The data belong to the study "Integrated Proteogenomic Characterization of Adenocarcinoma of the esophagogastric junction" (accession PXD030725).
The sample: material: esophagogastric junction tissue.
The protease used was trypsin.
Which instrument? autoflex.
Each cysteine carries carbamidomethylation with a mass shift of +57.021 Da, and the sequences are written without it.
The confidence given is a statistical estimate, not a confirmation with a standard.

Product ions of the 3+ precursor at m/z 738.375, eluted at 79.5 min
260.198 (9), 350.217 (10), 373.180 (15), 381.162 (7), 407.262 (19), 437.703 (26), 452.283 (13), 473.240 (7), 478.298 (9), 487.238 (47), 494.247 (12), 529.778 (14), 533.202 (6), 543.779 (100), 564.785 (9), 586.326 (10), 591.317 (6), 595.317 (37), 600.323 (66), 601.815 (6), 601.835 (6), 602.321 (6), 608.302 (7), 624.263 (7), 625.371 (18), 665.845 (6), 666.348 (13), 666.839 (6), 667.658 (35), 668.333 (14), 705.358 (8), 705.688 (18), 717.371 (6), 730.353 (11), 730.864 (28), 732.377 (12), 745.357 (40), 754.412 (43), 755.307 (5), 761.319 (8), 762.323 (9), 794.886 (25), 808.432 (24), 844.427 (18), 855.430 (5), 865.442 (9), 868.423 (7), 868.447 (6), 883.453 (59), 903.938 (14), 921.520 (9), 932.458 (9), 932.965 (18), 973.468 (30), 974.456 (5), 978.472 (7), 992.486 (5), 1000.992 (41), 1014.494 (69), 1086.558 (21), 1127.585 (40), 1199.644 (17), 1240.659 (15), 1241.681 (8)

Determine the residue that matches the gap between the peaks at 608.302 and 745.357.
A difference of 137.055 is observed; it matches histidine (H), residue mass 137.059.

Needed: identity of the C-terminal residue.
K, lysine.

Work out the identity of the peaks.
260.198: y_2, 407.262: y_3, 478.298: y_4, 625.371: y_5, 754.412: y_6, 883.453: y_7, 1014.494: y_8, 1127.585: y_9, 1240.659: y_10, 932.458: y_15^2, 1000.992: y_16^2, 667.658: y_16^3, 705.358: y_17^3, 350.217: b_3, 608.302: b_5, 745.357: b_6, 373.180: b_6^2, 844.427: b_7, 973.468: b_8, 487.238: b_8^2, 1086.558: b_9, 543.779: b_9^2, 1199.644: b_10, 600.323: b_10^2, 665.845: b_11^2, 730.353: b_12^2, 794.886: b_13^2, 868.423: b_14^2, 903.938: b_15^2, 865.442: y_7-H2O, 992.486: y_16-NH3^2, 591.317: b_10-H2O^2, 732.377: precursor-H2O^3, 705.688: y_17^3 isotope, 932.965: y_15^2 isotope

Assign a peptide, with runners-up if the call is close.
  VLHEEHVELLMEEFAFLK (firm, 99%)